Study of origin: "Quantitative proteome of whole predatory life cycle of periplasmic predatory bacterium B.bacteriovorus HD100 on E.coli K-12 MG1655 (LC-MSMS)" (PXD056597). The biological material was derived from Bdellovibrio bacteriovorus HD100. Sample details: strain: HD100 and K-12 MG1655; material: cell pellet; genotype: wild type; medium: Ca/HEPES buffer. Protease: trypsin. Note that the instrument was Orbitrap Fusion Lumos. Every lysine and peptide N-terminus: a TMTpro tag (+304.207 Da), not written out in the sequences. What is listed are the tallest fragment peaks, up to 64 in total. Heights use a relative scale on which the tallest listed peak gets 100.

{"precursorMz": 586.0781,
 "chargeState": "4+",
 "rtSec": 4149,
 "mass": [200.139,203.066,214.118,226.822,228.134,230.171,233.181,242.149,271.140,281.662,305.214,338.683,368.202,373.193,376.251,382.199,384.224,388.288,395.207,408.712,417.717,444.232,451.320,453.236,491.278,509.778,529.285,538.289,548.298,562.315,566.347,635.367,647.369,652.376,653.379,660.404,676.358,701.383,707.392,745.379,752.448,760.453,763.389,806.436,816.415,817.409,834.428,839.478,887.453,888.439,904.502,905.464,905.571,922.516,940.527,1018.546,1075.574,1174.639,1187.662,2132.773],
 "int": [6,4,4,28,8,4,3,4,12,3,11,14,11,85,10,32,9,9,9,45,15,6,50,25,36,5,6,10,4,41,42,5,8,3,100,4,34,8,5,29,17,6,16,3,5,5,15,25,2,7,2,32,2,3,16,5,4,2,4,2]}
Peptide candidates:
1. ADANSAALGVNLTSVSDK [0.99]
Formula: C87[13C]14H171N23[15N]4O35
Matched intensity: 61%
Protein match: Flagellin (flaA, Q6MQQ2)
Species: Bdellovibrio bacteriovorus
Observed mass: 2340.283 Da
Marked peaks: 653.379 = y3, 451.320 = y1, 566.347 = y2, 562.315 = b3, 491.278 = b2, 676.358 = b4, 905.464 = b7, 745.379 = b5-H2O, 839.478 = y5, 752.448 = y4, 940.527 = y6, 763.389 = b5, 834.428 = b6, 271.140 = internal GVN, 305.214 = cleaved tag, 376.251 = b1, 384.224 = internal LGVN, 228.134 = internal NL, 888.439 = b7-NH3, 200.139 = internal NL-CO, 1018.546 = b8, 635.367 = y3-H2O, 816.415 = b6-H2O, 214.118 = internal VN, 1075.574 = b9, 203.066 = internal SD, 242.149 = internal ALG, 806.436 = a6, 922.516 = y6-H2O, 887.453 = b7-H2O, 1174.639 = b10